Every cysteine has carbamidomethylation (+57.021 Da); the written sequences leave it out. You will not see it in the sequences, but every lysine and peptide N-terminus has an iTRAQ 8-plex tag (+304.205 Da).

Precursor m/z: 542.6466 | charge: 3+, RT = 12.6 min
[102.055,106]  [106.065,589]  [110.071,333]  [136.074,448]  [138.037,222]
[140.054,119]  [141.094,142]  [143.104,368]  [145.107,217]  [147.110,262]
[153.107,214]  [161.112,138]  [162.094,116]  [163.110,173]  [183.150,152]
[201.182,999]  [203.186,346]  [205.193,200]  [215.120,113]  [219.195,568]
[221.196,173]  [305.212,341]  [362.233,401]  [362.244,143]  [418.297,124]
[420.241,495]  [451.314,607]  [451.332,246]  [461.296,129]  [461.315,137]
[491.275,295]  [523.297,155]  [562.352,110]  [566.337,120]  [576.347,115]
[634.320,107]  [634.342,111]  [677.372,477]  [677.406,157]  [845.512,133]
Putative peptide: GLSDLAGEQK
Assignment confidence: fairly high, 90%
Elemental formula: C56[13C]14H120N18[15N]2O23; Intensity explained: 20%; Backbone bonds with an ion: 4 of 9; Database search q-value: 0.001; Precursor neutral mass: 1624.918 Da
Peak annotations: E immonium = 102.055, whole tag = 305.212, b1 = 362.233, y1 = 451.314, b3 = 562.352, b4 = 677.372

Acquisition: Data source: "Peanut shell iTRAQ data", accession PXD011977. Sample organism: Arachis hypogaea. The enzyme used for digestion was trypsin. Instrument of acquisition: TripleTOF 5600.